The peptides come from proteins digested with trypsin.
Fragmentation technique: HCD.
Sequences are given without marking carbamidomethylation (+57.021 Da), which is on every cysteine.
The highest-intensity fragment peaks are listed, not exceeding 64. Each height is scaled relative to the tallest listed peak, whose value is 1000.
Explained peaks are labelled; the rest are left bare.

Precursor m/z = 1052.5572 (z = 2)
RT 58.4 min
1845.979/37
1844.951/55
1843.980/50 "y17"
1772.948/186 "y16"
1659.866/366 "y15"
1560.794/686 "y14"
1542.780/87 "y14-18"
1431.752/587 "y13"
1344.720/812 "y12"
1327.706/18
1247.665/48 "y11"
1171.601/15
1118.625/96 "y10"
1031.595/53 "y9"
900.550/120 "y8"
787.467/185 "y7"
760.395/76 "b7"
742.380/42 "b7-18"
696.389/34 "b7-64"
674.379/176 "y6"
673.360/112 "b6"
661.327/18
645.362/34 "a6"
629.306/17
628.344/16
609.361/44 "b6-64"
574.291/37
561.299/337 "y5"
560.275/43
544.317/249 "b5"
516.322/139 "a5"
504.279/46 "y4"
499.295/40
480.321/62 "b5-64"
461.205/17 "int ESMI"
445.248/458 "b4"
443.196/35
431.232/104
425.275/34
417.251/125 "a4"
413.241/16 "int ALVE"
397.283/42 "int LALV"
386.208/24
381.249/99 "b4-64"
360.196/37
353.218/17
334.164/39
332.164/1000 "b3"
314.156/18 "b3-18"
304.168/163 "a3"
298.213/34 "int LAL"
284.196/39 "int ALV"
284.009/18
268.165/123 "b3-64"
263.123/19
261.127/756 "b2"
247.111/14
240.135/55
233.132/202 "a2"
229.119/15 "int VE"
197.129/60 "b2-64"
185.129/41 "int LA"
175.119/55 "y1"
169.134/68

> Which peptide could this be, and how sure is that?
M(ox)LALVESPESMILLGSIER
Estimated confidence: 99%